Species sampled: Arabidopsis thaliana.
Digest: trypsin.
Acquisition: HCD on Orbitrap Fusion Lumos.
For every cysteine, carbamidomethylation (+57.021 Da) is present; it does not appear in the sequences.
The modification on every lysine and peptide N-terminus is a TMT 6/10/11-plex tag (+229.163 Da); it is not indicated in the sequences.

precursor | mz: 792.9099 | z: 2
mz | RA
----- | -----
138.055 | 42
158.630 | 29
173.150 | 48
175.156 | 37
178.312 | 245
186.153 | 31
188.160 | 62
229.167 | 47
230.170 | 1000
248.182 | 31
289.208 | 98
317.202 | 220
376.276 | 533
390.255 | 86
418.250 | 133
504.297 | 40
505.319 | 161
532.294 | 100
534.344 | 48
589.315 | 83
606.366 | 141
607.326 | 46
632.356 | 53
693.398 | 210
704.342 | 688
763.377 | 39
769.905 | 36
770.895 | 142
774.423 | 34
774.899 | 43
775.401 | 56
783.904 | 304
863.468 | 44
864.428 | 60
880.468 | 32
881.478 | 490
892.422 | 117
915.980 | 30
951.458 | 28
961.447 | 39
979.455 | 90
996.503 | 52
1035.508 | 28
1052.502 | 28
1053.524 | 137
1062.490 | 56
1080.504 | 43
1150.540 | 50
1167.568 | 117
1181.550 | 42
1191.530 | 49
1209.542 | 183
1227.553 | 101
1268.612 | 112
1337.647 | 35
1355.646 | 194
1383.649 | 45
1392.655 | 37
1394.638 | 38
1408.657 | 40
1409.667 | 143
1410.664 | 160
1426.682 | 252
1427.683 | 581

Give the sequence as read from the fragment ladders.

The neutral mass calculated from the precursor m/z 792.9099 and charge 2+ is 1583.805 Da.

y-ion ladder, read starting at the C-terminus, from H2O plus a proton (19.018):
y1 376.276: +357.258 = K(+229.16)
y2 505.319: +129.043 = E
y3 606.366: +101.047 = T
y4 693.398: +87.032 = S
y6 881.478: +188.080 = a gap that may be G + M, or S + T (this step gives no order)
y7 996.503: +115.025 = D
y8 1053.524: +57.021 = G
y9 1167.568: +114.044 = N
y10 1268.612: +101.044 = T
MH+ exceeds the last y ion by 316.20, corresponding to S with the terminal +229.16

Series: b; read from: N-terminus; start: a proton (1.007):
b1 317.202: +316.195 = S with the terminal +229.16
b2 418.250: +101.048 = T
b3 532.294: +114.044 = N
b4 589.315: +57.021 = G
b5 704.342: +115.027 = D
b7 892.422: +188.080 = a gap that may be G + M, or S + T (this step gives no order)
b8 979.455: +87.033 = S
b9 1080.504: +101.049 = T
b10 1209.542: +129.038 = E
From the final b ion to the full peptide (MH+, water subtracted): 357.26 = K(+229.16)

The steps fix STNGD<188.080>STEK, where a mass stands for residues that they leave open.

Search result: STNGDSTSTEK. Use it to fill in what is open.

ST accounts for the 188.080 gap (calc. 188.080).
Its calculated mass is 1583.804 Da, and the precursor gives 1583.805.

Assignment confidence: 99%
Labelled peaks: 376.276 y1; 505.319 y2; 606.366 y3; 693.398 y4; 881.478 y6; 996.503 y7; 1053.524 y8; 1167.568 y9; 1268.612 y10; 317.202 b1; 418.250 b2; 532.294 b3; 589.315 b4; 704.342 b5; 892.422 b7; 979.455 b8; 1080.504 b9; 1209.542 b10; 863.468 y6-H2O; 1035.508 y8-H2O; 1150.540 y9-NH3; 961.447 b8-H2O; 1062.490 b9-H2O; 1191.530 b10-H2O; 289.208 a1; 390.255 a2; 504.297 a3; 864.428 a7; 951.458 a8; 1052.502 a9; 1181.550 a10; 783.904 precursor-H2O++; 230.170 cleaved tag